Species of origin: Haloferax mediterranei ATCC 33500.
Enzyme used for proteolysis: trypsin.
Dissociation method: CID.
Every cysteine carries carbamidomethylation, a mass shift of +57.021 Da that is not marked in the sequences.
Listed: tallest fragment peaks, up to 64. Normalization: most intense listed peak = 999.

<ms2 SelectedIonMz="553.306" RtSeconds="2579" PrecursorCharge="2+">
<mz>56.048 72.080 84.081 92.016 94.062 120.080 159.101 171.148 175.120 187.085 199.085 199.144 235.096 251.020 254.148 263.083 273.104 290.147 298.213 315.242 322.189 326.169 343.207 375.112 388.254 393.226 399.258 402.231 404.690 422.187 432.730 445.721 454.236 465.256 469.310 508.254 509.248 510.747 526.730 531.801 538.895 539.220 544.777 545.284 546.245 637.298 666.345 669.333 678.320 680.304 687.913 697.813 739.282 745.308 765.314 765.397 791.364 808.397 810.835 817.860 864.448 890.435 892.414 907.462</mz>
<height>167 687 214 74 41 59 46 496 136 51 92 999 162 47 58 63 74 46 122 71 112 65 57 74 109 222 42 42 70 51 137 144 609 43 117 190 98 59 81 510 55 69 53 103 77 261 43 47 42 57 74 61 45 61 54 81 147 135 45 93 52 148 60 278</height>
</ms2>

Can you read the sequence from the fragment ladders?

The precursor appears at m/z 553.306 with charge 2+; its neutral mass is 1104.597 Da.

Series: y; read from: C-terminus; start: water plus a proton (19.018):
y1 175.120: +156.102 = R
y2 322.189: +147.069 = F
y3 393.226: +71.037 = A
y4 508.254: +115.028 = D
y5 637.298: +129.044 = E
y6 808.397: +171.099 = K(+43.01)
y7 907.462: +99.065 = V
Between the last y ion and the whole peptide (MH+): 198.14 = tentatively V + V

The b series goes from the N-terminus, and its starting value is a proton (1.007):
b2 199.144: +198.137 = tentatively V + V
b3 298.213: +99.069 = V
b4 469.310: +171.097 = K(+43.01)

What the steps support is <gap 198.137>VK[+43.0058]EDAFR; they leave the rest open.

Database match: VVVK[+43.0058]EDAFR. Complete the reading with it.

VV weighs 198.137, for the gap of 198.137.
Peptide mass: 1104.593 Da (calculated).

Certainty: 0.90
Peaks accounted for: 72.080 (imm V) | 120.080 (imm F) | 171.148 (a2) | 175.120 (y1) | 199.144 (b2) | 298.213 (b3) | 322.189 (y2) | 393.226 (y3) | 445.721 (y7-17^2) | 454.236 (y7^2) | 469.310 (b4) | 508.254 (y4) | 637.298 (y5) | 791.364 (y6-17) | 808.397 (y6) | 890.435 (y7-17) | 907.462 (y7)